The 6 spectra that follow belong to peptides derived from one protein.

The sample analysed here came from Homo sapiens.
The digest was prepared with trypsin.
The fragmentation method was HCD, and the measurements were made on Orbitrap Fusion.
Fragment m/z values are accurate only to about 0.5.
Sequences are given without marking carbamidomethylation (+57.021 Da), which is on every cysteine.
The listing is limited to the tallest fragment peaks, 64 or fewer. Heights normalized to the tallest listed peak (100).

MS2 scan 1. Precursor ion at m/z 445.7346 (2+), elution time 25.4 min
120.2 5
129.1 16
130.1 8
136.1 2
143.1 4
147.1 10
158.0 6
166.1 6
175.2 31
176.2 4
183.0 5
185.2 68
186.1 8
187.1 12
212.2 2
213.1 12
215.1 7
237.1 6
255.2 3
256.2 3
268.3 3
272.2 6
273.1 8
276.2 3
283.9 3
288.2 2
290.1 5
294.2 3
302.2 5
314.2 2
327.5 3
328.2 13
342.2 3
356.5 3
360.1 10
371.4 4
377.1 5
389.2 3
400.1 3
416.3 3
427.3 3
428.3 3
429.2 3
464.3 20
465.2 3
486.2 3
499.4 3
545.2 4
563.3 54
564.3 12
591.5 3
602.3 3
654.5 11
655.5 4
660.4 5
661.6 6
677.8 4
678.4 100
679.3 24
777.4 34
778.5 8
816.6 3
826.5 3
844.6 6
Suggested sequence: IVDVSSDR (prob. 0.99)
Peak identities: 175.2 = y1; 464.3 = y4; 563.3 = y5; 678.4 = y6; 777.4 = y7; 213.1 = b2; 328.2 = b3; 427.3 = b4; 272.2 = y2-H2O; 545.2 = y5-H2O; 660.4 = y6-H2O; 185.2 = a2; 273.1 = y2-NH3 or y5-H2O(2+); 465.2 = y4 13C; 564.3 = y5 13C; 679.3 = y6 13C; 778.5 = y7 13C

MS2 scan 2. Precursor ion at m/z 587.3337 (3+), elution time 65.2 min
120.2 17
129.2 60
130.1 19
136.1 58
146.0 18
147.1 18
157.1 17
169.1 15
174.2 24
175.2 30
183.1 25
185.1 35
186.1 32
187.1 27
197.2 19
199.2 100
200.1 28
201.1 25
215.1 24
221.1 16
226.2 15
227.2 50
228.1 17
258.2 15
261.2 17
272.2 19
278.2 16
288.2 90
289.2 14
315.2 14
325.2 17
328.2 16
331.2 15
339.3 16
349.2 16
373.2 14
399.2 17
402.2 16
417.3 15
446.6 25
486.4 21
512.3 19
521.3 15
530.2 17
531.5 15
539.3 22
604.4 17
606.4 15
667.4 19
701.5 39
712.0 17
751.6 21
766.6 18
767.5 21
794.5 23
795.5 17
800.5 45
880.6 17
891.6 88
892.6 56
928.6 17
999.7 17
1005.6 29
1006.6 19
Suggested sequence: LILTEGKNPPFFDIR (prob. 0.98)
Peak identities: 175.2 = y1; 288.2 = y2; 349.2 = y5(2+); 794.5 = y6; 891.6 = y7; 446.6 = y7(2+); 1005.6 = y8; 767.5 = y13(2+); 512.3 = y13(3+); 227.2 = b2; 157.1 = y1-H2O; 199.2 = a2; 120.2 = F immonium; 892.6 = y7 13C; 1006.6 = y8 13C

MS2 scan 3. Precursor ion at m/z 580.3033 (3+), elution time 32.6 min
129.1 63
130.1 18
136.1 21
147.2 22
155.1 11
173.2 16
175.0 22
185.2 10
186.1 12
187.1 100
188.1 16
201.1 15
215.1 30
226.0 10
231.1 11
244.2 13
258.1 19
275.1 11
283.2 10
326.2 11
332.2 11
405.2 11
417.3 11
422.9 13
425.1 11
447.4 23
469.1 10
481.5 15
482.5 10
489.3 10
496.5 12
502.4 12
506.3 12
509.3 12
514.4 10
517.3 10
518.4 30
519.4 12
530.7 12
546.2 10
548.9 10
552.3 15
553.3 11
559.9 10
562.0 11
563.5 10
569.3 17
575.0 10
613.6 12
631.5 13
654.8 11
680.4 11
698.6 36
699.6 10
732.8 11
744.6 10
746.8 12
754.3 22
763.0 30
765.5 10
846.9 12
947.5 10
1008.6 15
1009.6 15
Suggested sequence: TLESGDKYDVIADGKK (prob. 0.99)
Peak identities: 147.2 = y1; 275.1 = y2; 332.2 = y3; 447.4 = y4; 518.4 = y5; 631.5 = y6; 1008.6 = y9; 654.8 = y12(2+); 698.6 = y13(2+); 763.0 = y14(2+); 215.1 = b2; 129.1 = y1-H2O; 326.2 = b3-H2O; 187.1 = a2; 136.1 = Y immonium; 519.4 = y5 13C

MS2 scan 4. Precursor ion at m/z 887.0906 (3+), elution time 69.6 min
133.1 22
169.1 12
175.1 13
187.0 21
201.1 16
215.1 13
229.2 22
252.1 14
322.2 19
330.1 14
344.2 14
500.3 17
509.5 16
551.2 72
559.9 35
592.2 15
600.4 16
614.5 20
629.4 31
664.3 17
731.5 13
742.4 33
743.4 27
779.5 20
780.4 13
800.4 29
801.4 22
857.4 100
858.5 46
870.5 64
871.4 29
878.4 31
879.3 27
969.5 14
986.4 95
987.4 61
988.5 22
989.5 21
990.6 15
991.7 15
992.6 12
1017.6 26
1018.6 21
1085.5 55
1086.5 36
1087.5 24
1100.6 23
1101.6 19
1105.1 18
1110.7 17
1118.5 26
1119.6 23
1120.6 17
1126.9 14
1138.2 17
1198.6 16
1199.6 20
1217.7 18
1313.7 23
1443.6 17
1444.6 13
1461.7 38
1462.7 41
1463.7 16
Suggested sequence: RDVEELQFTVEDLVEGGEYEFR (prob. 0.99)
Peak identities: 175.1 = y1; 322.2 = y2; 614.5 = y4; 743.4 = y5; 800.4 = y6; 857.4 = y7; 986.4 = y8; 1085.5 = y9; 1198.6 = y10; 1313.7 = y11; 500.3 = b4; 629.4 = b5; 742.4 = b6; 870.5 = b7; 1017.6 = b8; 509.5 = b8(2+); 1118.5 = b9; 559.9 = b9(2+); 1217.7 = b10; 1461.7 = b12; 731.5 = b12(2+); 1105.1 = b19(2+); 1100.6 = b9-H2O; 1199.6 = b10-H2O; 858.5 = y7 13C; 871.4 = b7 13C; 987.4 = y8 13C; 1018.6 = b8 13C; 1086.5 = y9 13C; 1462.7 = b12 13C

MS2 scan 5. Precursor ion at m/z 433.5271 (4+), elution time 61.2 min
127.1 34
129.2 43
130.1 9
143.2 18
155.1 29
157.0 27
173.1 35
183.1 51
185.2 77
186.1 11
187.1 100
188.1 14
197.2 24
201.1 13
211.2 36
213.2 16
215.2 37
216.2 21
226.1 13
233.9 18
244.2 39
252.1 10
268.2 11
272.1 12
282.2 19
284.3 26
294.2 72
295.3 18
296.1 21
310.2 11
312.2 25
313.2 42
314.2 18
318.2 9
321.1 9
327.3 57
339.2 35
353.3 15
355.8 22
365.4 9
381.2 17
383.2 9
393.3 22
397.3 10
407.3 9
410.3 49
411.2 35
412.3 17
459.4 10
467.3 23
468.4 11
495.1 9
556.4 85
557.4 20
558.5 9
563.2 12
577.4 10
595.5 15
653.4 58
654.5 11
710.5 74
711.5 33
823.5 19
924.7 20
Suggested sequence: IAVPITVITLGPPSKPK (prob. 0.99)
Peak identities: 244.2 = y2; 459.4 = y4; 556.4 = y5; 653.4 = y6; 327.3 = y6(2+); 710.5 = y7; 355.8 = y7(2+); 823.5 = y8; 924.7 = y9; 185.2 = b2; 284.3 = b3; 381.2 = b4; 595.5 = b6; 129.2 = y1-H2O; 353.3 = a4; 557.4 = y5 13C; 654.5 = y6 13C; 711.5 = y7 13C

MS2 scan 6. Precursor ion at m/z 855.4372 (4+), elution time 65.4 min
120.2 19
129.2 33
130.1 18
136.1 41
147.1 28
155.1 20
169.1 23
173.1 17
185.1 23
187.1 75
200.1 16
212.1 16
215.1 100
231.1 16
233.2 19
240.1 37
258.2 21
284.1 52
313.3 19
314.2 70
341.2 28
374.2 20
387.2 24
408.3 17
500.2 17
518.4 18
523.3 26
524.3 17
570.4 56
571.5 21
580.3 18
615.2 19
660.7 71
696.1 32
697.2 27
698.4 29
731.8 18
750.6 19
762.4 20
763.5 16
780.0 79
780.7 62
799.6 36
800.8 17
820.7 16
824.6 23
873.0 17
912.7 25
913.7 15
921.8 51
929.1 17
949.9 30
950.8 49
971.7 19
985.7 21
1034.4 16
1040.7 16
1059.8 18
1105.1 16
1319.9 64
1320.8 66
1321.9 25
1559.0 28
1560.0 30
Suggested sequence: DVVMTDTSLTEEQAGPGEPAAPYFITKPVVQK (prob. 0.99)
Peak identities: 147.1 = y1; 374.2 = y3; 570.4 = y5; 698.4 = y6; 799.6 = y7; 912.7 = y8; 1059.8 = y9; 1319.9 = y11; 660.7 = y11(2+); 696.1 = y12(2+); 1559.0 = y14; 780.0 = y14(2+); 873.0 = y16(2+); 921.8 = y17(2+); 949.9 = y18(2+); 985.7 = y19(2+); 215.1 = b2; 314.2 = b3; 762.4 = b7; 258.2 = y2-NH3; 1040.7 = y20-H2O(2+); 1105.1 = y21-H2O(2+); 187.1 = a2; 120.2 = F immonium; 136.1 = Y immonium; 571.5 = y5 13C; 913.7 = y8 13C; 1560.0 = y14 13C

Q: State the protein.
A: Titin (TTN, Q8WZ42).